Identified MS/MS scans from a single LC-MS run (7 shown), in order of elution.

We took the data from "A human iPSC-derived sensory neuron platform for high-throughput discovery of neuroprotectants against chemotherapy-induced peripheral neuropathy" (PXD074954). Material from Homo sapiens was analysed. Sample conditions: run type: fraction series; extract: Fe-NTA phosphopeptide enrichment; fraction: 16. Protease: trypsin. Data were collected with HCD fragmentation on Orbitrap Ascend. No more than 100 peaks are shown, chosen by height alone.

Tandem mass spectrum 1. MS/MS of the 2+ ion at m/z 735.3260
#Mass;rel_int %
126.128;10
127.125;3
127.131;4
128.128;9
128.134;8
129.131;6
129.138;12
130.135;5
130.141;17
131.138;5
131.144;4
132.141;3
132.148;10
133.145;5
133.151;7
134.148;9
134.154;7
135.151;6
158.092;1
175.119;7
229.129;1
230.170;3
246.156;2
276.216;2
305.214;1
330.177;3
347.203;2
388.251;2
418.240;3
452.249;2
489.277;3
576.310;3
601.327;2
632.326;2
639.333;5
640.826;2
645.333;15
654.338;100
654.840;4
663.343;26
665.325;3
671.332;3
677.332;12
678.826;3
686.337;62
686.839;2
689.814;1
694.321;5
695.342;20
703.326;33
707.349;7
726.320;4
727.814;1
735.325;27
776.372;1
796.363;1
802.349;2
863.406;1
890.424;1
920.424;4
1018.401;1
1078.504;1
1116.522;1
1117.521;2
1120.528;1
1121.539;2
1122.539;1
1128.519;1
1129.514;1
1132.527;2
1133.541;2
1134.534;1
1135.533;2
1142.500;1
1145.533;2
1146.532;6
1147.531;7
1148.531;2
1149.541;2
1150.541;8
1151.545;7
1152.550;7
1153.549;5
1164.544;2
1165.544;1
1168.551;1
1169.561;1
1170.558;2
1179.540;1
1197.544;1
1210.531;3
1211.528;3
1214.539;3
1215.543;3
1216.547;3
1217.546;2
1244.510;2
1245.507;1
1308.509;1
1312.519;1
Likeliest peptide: [+304.2071]-M[+15.9949]GSS[+79.9663]MSAATAR
Chance of being right: 85%
Other candidates: [+304.2071]-M[+15.9949]GS[+79.9663]SMSAATAR (15%)
These differ only in where the modification sits.
Modifications: a TMTpro tag on the N-terminus, oxidation on M1 and phosphorylation on S4
Monoisotopic mass: 1468.6376 Da
Precursor error: -0.1 ppm
Intensity explained: 50%
Measured neutral mass: 1468.637 Da
Fragment ions, assuming the first: tag reporter at 126.128, tag reporter at 127.125, tag reporter at 127.131, tag reporter at 128.128, tag reporter at 128.134, tag reporter at 129.131, tag reporter at 129.138, tag reporter at 130.135, tag reporter at 130.141, tag reporter at 131.138, tag reporter at 131.144, tag reporter at 132.141, tag reporter at 132.148, tag reporter at 133.145, tag reporter at 133.151, tag reporter at 134.148, tag reporter at 134.154, tag reporter at 135.151, y1-NH3 at 158.092, y1 at 175.119, y2-NH3 at 229.129, y2 at 246.156, intact tag at 305.214, y3-NH3 at 330.177, y3 at 347.203, y4 at 418.240, b1 at 452.249, y5 at 489.277, y6 at 576.310, b4-H3PO4 at 665.325, p-H3PO4^2+ at 686.337, p-H3PO4^2+ isotope at 686.839, p-CH4SO^2+ at 703.326, y7 at 707.349, p-H2O^2+ at 726.320, p^2+ at 735.325, y8-H3PO4 at 776.372, b5-H3PO4 at 796.363, y9-H3PO4 at 863.406, y10-H3PO4 at 920.424, y10 at 1018.401, b10-H3PO4 at 1197.544

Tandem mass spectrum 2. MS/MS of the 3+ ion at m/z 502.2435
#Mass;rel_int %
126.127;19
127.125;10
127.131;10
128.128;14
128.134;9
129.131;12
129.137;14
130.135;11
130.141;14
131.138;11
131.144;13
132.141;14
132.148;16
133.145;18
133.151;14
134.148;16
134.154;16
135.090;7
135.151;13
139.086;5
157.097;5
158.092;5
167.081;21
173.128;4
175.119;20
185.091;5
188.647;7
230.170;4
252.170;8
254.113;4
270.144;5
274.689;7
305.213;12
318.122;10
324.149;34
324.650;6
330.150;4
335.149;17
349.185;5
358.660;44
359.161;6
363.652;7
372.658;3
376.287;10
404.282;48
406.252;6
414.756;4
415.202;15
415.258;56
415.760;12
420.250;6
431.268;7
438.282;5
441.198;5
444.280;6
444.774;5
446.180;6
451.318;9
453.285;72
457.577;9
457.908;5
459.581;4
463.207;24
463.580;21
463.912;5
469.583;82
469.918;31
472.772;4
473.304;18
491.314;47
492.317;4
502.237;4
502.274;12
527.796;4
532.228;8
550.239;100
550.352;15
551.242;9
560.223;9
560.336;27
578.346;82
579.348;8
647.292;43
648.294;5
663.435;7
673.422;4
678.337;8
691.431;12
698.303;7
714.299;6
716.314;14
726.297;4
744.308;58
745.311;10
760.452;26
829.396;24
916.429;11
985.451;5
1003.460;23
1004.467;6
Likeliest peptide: [+304.2071]-VSSLS[+79.9663]PSQC[+57.0215]R
Chance of being right: 99%
Modifications: a TMTpro tag on the N-terminus, phosphorylation on S5 and carbamidomethylation on C9
Monoisotopic mass: 1503.7077 Da
Precursor error: +0.6 ppm
Intensity explained: 72%
Measured neutral mass: 1503.709 Da
Fragment ions: tag reporter at 126.127, tag reporter at 127.125, tag reporter at 127.131, tag reporter at 128.128, tag reporter at 128.134, tag reporter at 129.131, tag reporter at 129.137, tag reporter at 130.135, tag reporter at 130.141, tag reporter at 131.138, tag reporter at 131.144, tag reporter at 132.141, tag reporter at 132.148, tag reporter at 133.145, tag reporter at 133.151, tag reporter at 134.148, tag reporter at 134.154, tag reporter at 135.151, PS-CO internal at 157.097, y1-NH3 at 158.092, PS-H2O internal at 167.081, y1 at 175.119, PS internal at 185.091, intact tag at 305.213, y2-NH3 at 318.122, y5^2+ at 324.149, y5^2+ isotope at 324.650, y2 at 335.149, y6-H3PO4^2+ at 358.660, y6-H3PO4^2+ isotope at 359.161, a1 at 376.287, b1 at 404.282, y7-H3PO4^2+ at 415.202, y3-NH3 at 446.180, y3 at 463.207, p-H3PO4^3+ at 469.583, p-H3PO4^3+ isotope at 469.918, b2-H2O at 473.304, b2 at 491.314, b2 isotope at 492.317, y4-H2O at 532.228, y4 at 550.239, a3 at 550.352, y4 isotope at 551.242, b3-H2O at 560.336, b3 at 578.346, b3 isotope at 579.348, y5 at 647.292, y5 isotope at 648.294, a4 at 663.435, b4-H2O at 673.422, b4 at 691.431, y6-H3PO4 at 716.314, b5-H3PO4 at 760.452, y7-H3PO4 at 829.396, y8-H3PO4 at 916.429, y9-H3PO4 at 1003.460, y9-H3PO4 isotope at 1004.467

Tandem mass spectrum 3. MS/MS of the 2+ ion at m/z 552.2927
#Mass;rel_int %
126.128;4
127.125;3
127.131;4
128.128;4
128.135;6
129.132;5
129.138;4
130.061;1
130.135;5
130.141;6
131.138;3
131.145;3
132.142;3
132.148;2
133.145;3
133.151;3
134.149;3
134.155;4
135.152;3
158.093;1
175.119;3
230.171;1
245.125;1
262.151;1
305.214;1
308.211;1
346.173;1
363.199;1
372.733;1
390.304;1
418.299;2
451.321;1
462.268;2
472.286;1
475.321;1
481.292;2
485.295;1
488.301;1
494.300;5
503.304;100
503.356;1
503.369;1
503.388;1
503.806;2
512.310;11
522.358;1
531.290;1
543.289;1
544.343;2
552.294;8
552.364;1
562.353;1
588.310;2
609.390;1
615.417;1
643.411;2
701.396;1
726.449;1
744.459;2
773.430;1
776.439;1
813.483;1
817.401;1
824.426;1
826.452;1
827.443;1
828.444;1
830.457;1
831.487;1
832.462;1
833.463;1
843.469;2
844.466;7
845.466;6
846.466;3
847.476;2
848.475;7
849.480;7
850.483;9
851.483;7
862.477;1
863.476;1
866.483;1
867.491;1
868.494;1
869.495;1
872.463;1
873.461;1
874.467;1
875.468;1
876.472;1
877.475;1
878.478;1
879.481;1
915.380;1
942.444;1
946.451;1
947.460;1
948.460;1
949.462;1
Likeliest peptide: [+304.2071]-IGS[+79.9663]VTSR
Chance of being right: 95%
Modifications: a TMTpro tag on the N-terminus and phosphorylation on S3
Monoisotopic mass: 1102.5708 Da
Precursor error: +0.0 ppm
Intensity explained: 68%
Measured neutral mass: 1102.571 Da
Fragment ions: tag reporter at 126.128, tag reporter at 127.125, tag reporter at 127.131, tag reporter at 128.128, tag reporter at 128.135, tag reporter at 129.132, tag reporter at 129.138, tag reporter at 130.135, tag reporter at 130.141, tag reporter at 131.138, tag reporter at 131.145, tag reporter at 132.142, tag reporter at 132.148, tag reporter at 133.145, tag reporter at 133.151, tag reporter at 134.149, tag reporter at 134.155, tag reporter at 135.152, y1-NH3 at 158.093, y1 at 175.119, y2-NH3 at 245.125, y2 at 262.151, intact tag at 305.214, y3-NH3 at 346.173, y3 at 363.199, a1 at 390.304, b1 at 418.299, y4 at 462.268, b2 at 475.321, p-H3PO4^2+ at 503.304, y5-H3PO4 at 531.290, p-H2O^2+ at 543.289, b3-H3PO4 at 544.343, p^2+ at 552.294, y6-H3PO4 at 588.310, b4-H3PO4 at 643.411, b5-H3PO4 at 744.459, b5-H2O at 824.426, b6-H3PO4 at 831.487

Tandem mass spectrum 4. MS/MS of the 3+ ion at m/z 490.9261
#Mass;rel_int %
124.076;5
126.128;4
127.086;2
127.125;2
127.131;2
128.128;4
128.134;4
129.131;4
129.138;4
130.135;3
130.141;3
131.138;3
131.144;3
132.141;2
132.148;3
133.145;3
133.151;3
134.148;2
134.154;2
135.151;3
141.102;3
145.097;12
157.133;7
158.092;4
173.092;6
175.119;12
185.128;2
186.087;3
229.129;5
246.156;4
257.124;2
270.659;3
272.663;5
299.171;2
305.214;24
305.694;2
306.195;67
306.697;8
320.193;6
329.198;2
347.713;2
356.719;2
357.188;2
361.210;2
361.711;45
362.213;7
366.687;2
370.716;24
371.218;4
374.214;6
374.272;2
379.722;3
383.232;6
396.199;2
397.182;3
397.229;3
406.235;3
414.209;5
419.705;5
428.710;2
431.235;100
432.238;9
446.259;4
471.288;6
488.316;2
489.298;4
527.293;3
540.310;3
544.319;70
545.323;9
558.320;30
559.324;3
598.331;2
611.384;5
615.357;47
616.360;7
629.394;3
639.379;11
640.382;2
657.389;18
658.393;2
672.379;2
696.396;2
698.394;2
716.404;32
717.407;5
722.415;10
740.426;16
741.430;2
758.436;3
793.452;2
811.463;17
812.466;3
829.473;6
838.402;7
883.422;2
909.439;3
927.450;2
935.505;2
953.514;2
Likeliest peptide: [+304.2071]-PSS[+79.9663]VTALGQAR
Chance of being right: 90%
Other candidates: [+304.2071]-PS[+79.9663]SVTALGQAR (5%)
These differ only in where the modification sits.
Modifications: a TMTpro tag on the N-terminus and phosphorylation on S3
Monoisotopic mass: 1469.7564 Da
Precursor error: +0.0 ppm
Intensity explained: 63%
Measured neutral mass: 1469.756 Da
Fragment ions, assuming the first: tag reporter at 126.128, tag reporter at 127.125, tag reporter at 127.131, tag reporter at 128.128, tag reporter at 128.134, tag reporter at 129.131, tag reporter at 129.138, tag reporter at 130.135, tag reporter at 130.141, tag reporter at 131.138, tag reporter at 131.144, tag reporter at 132.141, tag reporter at 132.148, tag reporter at 133.145, tag reporter at 133.151, tag reporter at 134.148, tag reporter at 134.154, tag reporter at 135.151, TA-CO internal at 145.097, AL-CO internal at 157.133, y1-NH3 at 158.092, TA internal at 173.092, y1 at 175.119, AL internal at 185.128, GQ internal at 186.087, y2-NH3 at 229.129, y2 at 246.156, GQA internal at 257.124, y5^2+ at 272.663, LGQ internal at 299.171, intact tag at 305.214, y3-NH3 at 357.188, y3 at 374.214, a1 at 374.272, y4-NH3 at 414.209, y4 at 431.235, y4 isotope at 432.238, b2-H2O at 471.288, b2 at 489.298, y5-NH3 at 527.293, y5 at 544.319, y5 isotope at 545.323, b3-H3PO4 at 558.320, b3-H3PO4 isotope at 559.324, y6-NH3 at 598.331, y6 at 615.357, y6 isotope at 616.360, b4-H3PO4 at 657.389, b4-H3PO4 isotope at 658.393, y7-H2O at 698.394, y7 at 716.404, y7 isotope at 717.407, b5-H3PO4 at 758.436, b6-H3PO4 at 829.473, b5-H2O at 838.402, b6-H2O at 909.439, b6 at 927.450

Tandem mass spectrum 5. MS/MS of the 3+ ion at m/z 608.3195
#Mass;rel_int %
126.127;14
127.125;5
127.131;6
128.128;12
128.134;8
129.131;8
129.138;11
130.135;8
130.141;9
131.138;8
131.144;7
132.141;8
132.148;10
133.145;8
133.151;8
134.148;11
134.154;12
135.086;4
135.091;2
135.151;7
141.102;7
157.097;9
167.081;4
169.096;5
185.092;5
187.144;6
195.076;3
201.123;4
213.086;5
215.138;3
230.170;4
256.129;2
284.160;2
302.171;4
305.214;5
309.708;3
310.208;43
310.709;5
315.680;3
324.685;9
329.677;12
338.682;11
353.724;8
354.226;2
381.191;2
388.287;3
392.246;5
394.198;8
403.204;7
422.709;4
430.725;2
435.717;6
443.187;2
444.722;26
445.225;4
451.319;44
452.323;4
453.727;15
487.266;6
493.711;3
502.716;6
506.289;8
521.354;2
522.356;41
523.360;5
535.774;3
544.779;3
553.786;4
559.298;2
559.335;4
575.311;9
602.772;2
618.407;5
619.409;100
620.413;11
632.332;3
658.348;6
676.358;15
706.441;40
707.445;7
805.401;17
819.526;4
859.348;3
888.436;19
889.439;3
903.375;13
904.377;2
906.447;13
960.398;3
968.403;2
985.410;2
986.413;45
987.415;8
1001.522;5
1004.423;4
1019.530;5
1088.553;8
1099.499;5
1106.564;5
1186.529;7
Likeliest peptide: [+304.2071]-SNS[+79.9663]TETLSPAK[+304.2071]
Chance of being right: 95%
Modifications: a TMTpro tag on the N-terminus, phosphorylation on S3 and a TMTpro tag on K11
Monoisotopic mass: 1821.9371 Da
Precursor error: -0.2 ppm
Intensity explained: 75%
Measured neutral mass: 1821.937 Da
Fragment ions: tag reporter at 126.127, tag reporter at 127.125, tag reporter at 127.131, tag reporter at 128.128, tag reporter at 128.134, tag reporter at 129.131, tag reporter at 129.138, tag reporter at 130.135, tag reporter at 130.141, tag reporter at 131.138, tag reporter at 131.144, tag reporter at 132.141, tag reporter at 132.148, tag reporter at 133.145, tag reporter at 133.151, tag reporter at 134.148, tag reporter at 134.154, tag reporter at 135.151, PA-CO internal at 141.102, SP-CO internal at 157.097, SP-H2O internal at 167.081, PA internal at 169.096, SP internal at 185.092, TL-CO internal at 187.144, LS internal at 201.123, TL internal at 215.138, SPA internal at 256.129, TLS-H2O internal at 284.160, TLS internal at 302.171, intact tag at 305.214, y3^2+ at 310.208, y3^2+ isotope at 310.709, y4^2+ at 353.724, y4^2+ isotope at 354.226, b1 at 392.246, y1 at 451.319, y1 isotope at 452.323, b2 at 506.289, y2 at 522.356, y2 isotope at 523.360, b3-H3PO4 at 575.311, y3 at 619.409, y3 isotope at 620.413, b4-H3PO4 at 676.358, y4 at 706.441, y4 isotope at 707.445, b5-H3PO4 at 805.401, y5 at 819.526, b5 at 903.375, b5 isotope at 904.377, b6-H3PO4 at 906.447, b6-H2O at 986.413, b6-H2O isotope at 987.415, b6 at 1004.423, b7-H3PO4 at 1019.530, b7-H2O at 1099.499, b8-H3PO4 at 1106.564, b8-H2O at 1186.529

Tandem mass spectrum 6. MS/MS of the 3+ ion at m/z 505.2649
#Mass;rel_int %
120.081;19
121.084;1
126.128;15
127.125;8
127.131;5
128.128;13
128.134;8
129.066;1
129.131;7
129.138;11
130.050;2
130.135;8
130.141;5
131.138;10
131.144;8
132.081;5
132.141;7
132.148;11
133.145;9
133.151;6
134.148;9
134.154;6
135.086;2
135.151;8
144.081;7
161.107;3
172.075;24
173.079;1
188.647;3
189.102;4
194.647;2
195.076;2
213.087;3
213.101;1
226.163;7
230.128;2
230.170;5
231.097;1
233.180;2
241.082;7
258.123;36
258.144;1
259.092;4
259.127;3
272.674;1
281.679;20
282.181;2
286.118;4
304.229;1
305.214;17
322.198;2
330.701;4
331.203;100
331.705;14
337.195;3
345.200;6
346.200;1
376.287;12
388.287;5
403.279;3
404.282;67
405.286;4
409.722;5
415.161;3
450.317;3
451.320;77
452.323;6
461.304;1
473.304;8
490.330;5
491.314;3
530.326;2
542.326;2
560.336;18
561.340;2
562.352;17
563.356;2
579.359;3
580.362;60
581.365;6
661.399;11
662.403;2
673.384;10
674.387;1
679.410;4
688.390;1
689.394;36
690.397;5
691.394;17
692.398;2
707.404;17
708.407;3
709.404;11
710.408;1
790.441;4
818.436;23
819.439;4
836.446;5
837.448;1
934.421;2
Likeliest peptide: [+304.2071]-VSS[+79.9663]FEEK[+304.2071]
Chance of being right: 95%
Modifications: a TMTpro tag on the N-terminus, phosphorylation on S3 and a TMTpro tag on K7
Monoisotopic mass: 1512.7722 Da
Precursor error: +0.4 ppm
Intensity explained: 60%
Measured neutral mass: 1512.773 Da
Fragment ions: Imm-F at 120.081, Imm-F isotope at 121.084, tag reporter at 126.128, tag reporter at 127.125, tag reporter at 127.131, tag reporter at 128.128, tag reporter at 128.134, tag reporter at 129.131, tag reporter at 129.138, tag reporter at 130.135, tag reporter at 130.141, tag reporter at 131.138, tag reporter at 131.144, tag reporter at 132.141, tag reporter at 132.148, tag reporter at 133.145, tag reporter at 133.151, tag reporter at 134.148, tag reporter at 134.154, tag reporter at 135.151, y1^2+ at 226.163, EE-CO internal at 231.097, EE-H2O internal at 241.082, EE internal at 259.092, y2-H2O^2+ at 281.679, y2-H2O^2+ isotope at 282.181, intact tag at 305.214, a1 at 376.287, b1 at 404.282, b1 isotope at 405.286, y1 at 451.320, y1 isotope at 452.323, b2-H2O at 473.304, b2 at 491.314, b3-H3PO4 at 560.336, b3-H3PO4 isotope at 561.340, y2-H2O at 562.352, y2-H2O isotope at 563.356, y2 at 580.362, y2 isotope at 581.365, y3-H2O at 691.394, y3-H2O isotope at 692.398, b4-H3PO4 at 707.404, b4-H3PO4 isotope at 708.407, y3 at 709.404, y3 isotope at 710.408, b5-H3PO4 at 836.446, b5-H3PO4 isotope at 837.448, b5 at 934.421

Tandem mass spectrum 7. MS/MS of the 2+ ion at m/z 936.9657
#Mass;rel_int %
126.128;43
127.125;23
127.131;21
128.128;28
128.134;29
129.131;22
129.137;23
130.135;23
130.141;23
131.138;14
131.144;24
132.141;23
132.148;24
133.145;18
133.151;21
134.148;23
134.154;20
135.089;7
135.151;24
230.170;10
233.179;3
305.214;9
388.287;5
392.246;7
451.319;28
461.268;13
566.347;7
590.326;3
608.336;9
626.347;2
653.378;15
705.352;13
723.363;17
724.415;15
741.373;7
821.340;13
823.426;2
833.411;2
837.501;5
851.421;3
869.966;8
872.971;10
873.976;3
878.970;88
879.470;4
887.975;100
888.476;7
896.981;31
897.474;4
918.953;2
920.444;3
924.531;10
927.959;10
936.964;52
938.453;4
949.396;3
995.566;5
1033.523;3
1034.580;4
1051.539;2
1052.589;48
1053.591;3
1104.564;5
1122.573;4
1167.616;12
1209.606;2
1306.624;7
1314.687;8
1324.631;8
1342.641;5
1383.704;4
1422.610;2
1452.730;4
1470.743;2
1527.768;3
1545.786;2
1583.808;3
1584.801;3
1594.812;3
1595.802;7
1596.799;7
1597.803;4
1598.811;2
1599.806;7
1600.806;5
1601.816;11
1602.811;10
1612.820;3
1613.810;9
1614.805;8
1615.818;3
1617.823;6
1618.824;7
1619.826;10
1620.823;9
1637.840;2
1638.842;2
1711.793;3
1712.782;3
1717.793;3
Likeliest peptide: [+304.2071]-SS[+79.9663]FDGASLASDK[+304.2071]
Chance of being right: 99%
Modifications: a TMTpro tag on the N-terminus, phosphorylation on S2 and a TMTpro tag on K12
Monoisotopic mass: 1871.9163 Da
Precursor error: +0.3 ppm
Intensity explained: 70%
Measured neutral mass: 1871.917 Da
Fragment ions: tag reporter at 126.128, tag reporter at 127.125, tag reporter at 127.131, tag reporter at 128.128, tag reporter at 128.134, tag reporter at 129.131, tag reporter at 129.137, tag reporter at 130.135, tag reporter at 130.141, tag reporter at 131.138, tag reporter at 131.144, tag reporter at 132.141, tag reporter at 132.148, tag reporter at 133.145, tag reporter at 133.151, tag reporter at 134.148, tag reporter at 134.154, tag reporter at 135.151, intact tag at 305.214, b1 at 392.246, y1 at 451.319, b2-H3PO4 at 461.268, y2 at 566.347, b3-H3PO4 at 608.336, y3 at 653.378, b4-H3PO4 at 723.363, y4 at 724.415, b4 at 821.340, y5 at 837.501, b6-H3PO4 at 851.421, p-H3PO4^2+ at 887.975, p-H3PO4^2+ isotope at 888.476, y6 at 924.531, p-H2O^2+ at 927.959, p^2+ at 936.964, b6 at 949.396, y7 at 995.566, y8-H2O at 1034.580, b8-H3PO4 at 1051.539, y8 at 1052.589, y8 isotope at 1053.591, b9-H3PO4 at 1122.573, y9 at 1167.616, b10-H3PO4 at 1209.606, y10 at 1314.687, b11-H3PO4 at 1324.631, y11-H3PO4 at 1383.704, b11 at 1422.610